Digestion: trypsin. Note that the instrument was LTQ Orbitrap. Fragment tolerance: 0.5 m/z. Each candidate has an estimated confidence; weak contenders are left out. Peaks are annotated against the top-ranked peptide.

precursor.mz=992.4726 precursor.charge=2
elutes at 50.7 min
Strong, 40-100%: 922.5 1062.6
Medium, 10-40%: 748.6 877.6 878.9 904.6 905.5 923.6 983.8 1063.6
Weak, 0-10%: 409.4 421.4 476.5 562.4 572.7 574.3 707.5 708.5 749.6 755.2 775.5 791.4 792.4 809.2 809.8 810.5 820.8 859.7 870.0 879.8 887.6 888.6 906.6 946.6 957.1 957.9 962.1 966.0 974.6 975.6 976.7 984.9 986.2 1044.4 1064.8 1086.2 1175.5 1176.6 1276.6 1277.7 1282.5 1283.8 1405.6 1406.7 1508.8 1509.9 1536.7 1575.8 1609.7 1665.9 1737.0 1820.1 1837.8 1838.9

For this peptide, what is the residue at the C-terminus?
Lysine (K)

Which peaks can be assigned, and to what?
y9: 1062.6
y10 +I: 1175.5
y11 +T: 1276.6
y12 +E: 1405.6
y14 +GF: 1609.7
y15²⁺ +F: 878.9
b6: 708.5
b8 +TI: 922.5
b11 +PEE: 1277.7
b13 +C(+57.02)V: 1536.7
b14 +E: 1665.9
b16 +AT: 1837.8
b7-H2O: 791.4
b7-NH3: 792.4
b8-H2O: 904.6
a13: 1508.8
precursor-H2O²⁺: 983.8
b8 iso1: 923.6
y9 iso1: 1063.6
y10 iso1: 1176.6
y12 iso1: 1406.7
b16 iso1: 1838.9

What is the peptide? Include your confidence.
#1 NIFGFETIPEEC(+57.02)VEATK (0.99)

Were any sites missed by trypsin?
Count: 0.